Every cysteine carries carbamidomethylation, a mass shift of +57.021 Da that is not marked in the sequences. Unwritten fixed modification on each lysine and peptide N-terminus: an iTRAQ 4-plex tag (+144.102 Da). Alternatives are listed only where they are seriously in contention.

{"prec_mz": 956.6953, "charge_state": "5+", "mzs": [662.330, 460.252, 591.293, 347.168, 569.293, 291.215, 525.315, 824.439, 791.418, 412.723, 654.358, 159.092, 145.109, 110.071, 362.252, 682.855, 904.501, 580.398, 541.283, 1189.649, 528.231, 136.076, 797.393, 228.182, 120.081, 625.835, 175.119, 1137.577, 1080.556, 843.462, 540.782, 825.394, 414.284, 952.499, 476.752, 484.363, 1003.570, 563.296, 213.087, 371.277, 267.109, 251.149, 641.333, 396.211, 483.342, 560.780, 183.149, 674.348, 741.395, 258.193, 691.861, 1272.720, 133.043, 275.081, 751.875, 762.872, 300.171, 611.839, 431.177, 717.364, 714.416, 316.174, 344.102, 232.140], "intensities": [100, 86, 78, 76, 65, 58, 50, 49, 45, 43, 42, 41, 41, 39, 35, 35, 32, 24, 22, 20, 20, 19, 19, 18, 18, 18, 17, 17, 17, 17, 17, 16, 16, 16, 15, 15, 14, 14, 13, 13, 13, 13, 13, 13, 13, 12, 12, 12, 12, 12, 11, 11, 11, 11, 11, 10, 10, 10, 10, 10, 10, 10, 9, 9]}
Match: YKEDQQGLNCSVANTPPLKPICSEDTVLWVLHEYAK, highly likely, 90%
Modified residues: only the fixed ones; Theoretical neutral mass: 4778.4535 Da; Bond coverage: 15 of 35; Protein match: Sperm-associated microtubule inner protein 5 (Spmip5, Q9CQT6); Location: 49-84; Organism: Mus musculus; Observed mass: 4778.440 Da; Residues the ladder does not order: Y1-D4, S11-L28
Peak identities: 110.07 Imm-H; 133.04 Imm-C(cam); 136.08 Imm-Y; 145.11 cleaved tag; 159.09 Imm-W; 251.15 int(LH); 267.11 int(HE); 275.08 int(NC); 291.22 y1; 300.17 int(LW); 362.25 y2; 396.21 y5++; 412.72 b4++; 476.75 b5++; 483.34 int(PLK); 525.32 y3; 540.78 b6++; 541.28 b6++ M+1; 560.78 b7-NH3++; 569.29 b7++; 580.40 int(PPLK); 625.84 b8++; 654.36 y4; 674.35 b9-NH3++; 682.86 b9++; 762.87 b10++; 791.42 y5; 824.44 b4; 904.50 y6; 952.50 b5; 1003.57 y7; 1080.56 b6; 1137.58 b7; 1189.65 y8

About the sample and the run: The sample was prepared from Mus musculus. Sample details: material: sperm; itraq mix: Cmtm4 knockout and wild type. Digestion was done with trypsin. Mass spectrometer used: Q Exactive.